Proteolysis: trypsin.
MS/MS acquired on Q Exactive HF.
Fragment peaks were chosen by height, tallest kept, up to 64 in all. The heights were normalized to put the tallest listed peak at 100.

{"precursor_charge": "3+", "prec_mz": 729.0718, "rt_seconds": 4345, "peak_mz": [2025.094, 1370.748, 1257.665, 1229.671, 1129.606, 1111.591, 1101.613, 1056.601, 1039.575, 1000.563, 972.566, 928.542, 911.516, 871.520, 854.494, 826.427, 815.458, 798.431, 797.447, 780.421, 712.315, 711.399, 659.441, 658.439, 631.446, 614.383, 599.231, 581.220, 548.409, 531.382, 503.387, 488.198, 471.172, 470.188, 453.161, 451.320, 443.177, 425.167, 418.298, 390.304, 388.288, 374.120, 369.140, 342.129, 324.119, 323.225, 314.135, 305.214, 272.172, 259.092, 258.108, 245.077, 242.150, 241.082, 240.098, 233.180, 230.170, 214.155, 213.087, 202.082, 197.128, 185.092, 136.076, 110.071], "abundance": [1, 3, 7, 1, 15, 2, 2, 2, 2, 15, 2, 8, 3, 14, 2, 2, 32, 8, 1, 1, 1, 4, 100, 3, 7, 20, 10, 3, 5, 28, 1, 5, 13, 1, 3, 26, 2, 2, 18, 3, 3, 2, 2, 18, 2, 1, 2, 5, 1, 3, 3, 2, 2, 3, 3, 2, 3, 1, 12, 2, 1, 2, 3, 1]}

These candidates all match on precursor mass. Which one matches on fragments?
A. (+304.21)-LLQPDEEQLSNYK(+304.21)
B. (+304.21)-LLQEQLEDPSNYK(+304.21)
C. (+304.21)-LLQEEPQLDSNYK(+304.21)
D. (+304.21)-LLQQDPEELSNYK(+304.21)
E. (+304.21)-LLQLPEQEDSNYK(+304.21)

A, that is, (+304.21)-LLQPDEEQLSNYK(+304.21). Matches among the b and y ions: 13 for A, 7 for B, 7 for C, 9 for D and 7 for E.

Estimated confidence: near certain
Assignments:
451.32,y1
614.38,y2
815.46,y4
928.54,y5
1056.60,y6
418.30,b1
531.38,b2
659.44,b3
871.52,b5
1000.56,b6
1129.61,b7
1257.67,b8
1370.75,b9
711.40,y3-NH3
797.45,y4-H2O
798.43,y4-NH3
911.52,y5-NH3
1039.58,y6-NH3
854.49,b5-NH3
1111.59,b7-H2O
390.30,a1
503.39,a2
631.45,a3
972.57,a6
1101.61,a7
1229.67,a8
185.09,internal PD-CO
202.08,internal SN
213.09,internal PD
214.16,internal LQ-CO
240.10,internal EQ-H2O
241.08,internal EE-H2O
242.15,internal LQ
245.08,internal DE
258.11,internal EQ
259.09,internal EE
324.12,internal PDE-H2O
342.13,internal PDE
374.12,internal DEE
470.19,internal QPDE
471.17,internal PDEE
599.23,internal PDEEQ
712.32,internal PDEEQL
136.08,imm(Y)
305.21,cleaved tag